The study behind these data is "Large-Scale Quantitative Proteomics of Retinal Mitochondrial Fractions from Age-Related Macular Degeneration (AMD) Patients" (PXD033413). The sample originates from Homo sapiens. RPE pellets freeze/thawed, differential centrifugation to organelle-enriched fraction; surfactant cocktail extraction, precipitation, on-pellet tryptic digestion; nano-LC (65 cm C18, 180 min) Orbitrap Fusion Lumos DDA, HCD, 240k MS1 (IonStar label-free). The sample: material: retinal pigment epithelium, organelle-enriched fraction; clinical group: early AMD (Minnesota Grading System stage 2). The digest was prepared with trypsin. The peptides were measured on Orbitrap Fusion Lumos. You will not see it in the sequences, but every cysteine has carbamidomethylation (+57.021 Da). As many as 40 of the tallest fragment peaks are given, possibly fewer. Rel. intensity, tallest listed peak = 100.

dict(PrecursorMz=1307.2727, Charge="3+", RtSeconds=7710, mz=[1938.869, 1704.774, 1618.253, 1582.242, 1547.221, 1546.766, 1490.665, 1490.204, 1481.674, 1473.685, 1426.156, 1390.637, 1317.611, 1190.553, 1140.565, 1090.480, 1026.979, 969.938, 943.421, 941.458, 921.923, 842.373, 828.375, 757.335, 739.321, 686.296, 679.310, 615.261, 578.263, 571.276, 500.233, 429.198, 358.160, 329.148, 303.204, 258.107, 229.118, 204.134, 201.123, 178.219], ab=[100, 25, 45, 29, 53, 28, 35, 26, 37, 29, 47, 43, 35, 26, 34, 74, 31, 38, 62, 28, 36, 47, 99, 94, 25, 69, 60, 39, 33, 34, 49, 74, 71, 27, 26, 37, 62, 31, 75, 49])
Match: DLEAADAAALQAGNGEEEILPHCNLQVFTYTCDVGK (confidence 99%)
Species: Homo sapiens
Residues the ladder does not order: D1-L2, G13-L20, P21-H22, C23-L25, Q26-V27, C32-D33, G35-K36
Assigned peaks:
y2 +GK	204.134
y3 +V	303.204
y5 +CD	578.263
y6 +T	679.310
y7 +Y	842.373
y8 +T	943.421
y9 +F	1090.480
y11 +QV	1317.611
y14 +CNL	1704.774
y16 +PH	1938.869
y16^2+	969.938
y24^2+	1390.637
y25^2+ +A	1426.156
y26^2+ +Q	1490.204
y28^2+ +AL	1582.242
b2 +DL	229.118
b3 +E	358.160
b4 +A	429.198
b5 +A	500.233
b6 +D	615.261
b7 +A	686.296
b8 +A	757.335
b9 +A	828.375
b10 +L	941.458
b12 +QA	1140.565
y26-NH3^2+	1481.674
b8-H2O	739.321
a2	201.123
internal AAD	258.107
internal AADA	329.148